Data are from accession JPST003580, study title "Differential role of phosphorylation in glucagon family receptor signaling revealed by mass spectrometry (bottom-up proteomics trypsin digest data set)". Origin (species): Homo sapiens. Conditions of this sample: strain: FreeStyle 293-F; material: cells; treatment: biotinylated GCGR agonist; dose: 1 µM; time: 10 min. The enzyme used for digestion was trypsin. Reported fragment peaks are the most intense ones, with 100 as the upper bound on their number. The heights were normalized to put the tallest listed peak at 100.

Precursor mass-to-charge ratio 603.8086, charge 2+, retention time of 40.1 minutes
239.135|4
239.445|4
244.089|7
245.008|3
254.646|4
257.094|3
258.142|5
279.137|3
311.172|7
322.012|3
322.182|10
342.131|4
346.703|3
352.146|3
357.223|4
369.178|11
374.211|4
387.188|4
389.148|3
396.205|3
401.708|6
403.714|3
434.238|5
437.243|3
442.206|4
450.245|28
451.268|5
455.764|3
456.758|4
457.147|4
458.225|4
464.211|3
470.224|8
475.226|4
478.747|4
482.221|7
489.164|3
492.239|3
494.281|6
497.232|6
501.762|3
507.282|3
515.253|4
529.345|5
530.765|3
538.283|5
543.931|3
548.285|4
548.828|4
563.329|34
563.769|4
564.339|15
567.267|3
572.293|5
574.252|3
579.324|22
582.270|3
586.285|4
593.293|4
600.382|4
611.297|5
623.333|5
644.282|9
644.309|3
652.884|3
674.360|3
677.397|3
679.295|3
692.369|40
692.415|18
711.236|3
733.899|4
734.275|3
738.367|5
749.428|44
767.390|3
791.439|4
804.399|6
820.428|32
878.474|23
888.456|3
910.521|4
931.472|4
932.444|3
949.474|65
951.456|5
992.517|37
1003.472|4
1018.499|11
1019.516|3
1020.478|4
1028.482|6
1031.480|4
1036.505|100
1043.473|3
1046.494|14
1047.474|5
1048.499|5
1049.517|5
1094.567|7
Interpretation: [+57.0215]-LSEQELQFR
Confidence: medium
Alternatives: none in contention
Matched peaks: 322.182 -> y2, 450.245 -> y3, 563.329 -> y4, 692.369 -> y5, 820.428 -> y6, 949.474 -> y7, 1036.505 -> y8, 258.142 -> b2, 387.188 -> b3, 515.253 -> b4, 644.282 -> b5, 674.360 -> y5-H2O, 401.708 -> y6-H2O++, 931.472 -> y7-H2O, 932.444 -> y7-NH3, 1018.499 -> y8-H2O, 369.178 -> b3-H2O, 497.232 -> b4-H2O